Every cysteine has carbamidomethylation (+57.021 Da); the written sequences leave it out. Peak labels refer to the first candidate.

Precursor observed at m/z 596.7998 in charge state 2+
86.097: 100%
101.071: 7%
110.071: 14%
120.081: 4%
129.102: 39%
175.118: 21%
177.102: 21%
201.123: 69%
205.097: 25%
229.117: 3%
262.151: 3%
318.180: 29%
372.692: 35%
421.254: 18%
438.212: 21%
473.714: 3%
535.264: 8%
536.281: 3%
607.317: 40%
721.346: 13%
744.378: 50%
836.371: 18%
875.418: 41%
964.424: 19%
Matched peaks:
y1+ +R	175.118
y3+ +FV	421.254
y4+ +D	536.281
y5+ +A	607.317
y6+ +H	744.378
y6++	372.692
y7+ +M	875.418
y7++	438.212
b2+ +GF	205.097
b3+ +I	318.180
a2+	177.102
immonium L/I	86.097
immonium H	110.071
immonium F	120.081
Sequence: GFIMHADFVR 99%
Molecular formula: C55H81N15O13S; Theoretical neutral mass: 1191.5859 Da; Precursor error: -0.7 ppm; Intensity explained: 70%; Bond coverage: 7 of 9; From protein: Large ribosomal subunit protein bL25 (rplY, Q88PX7); Protein positions: 86-95; Measured neutral mass: 1191.585 Da

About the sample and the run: organism=Pseudomonas putida KT2440. The sample: strain: PaW85 (KT2440 isogenic); material: whole cells; genotype: rluA deletion; medium: M9 glucose + casamino acids; time: mid-log phase. The protease here was trypsin. MS used: LTQ Orbitrap XL.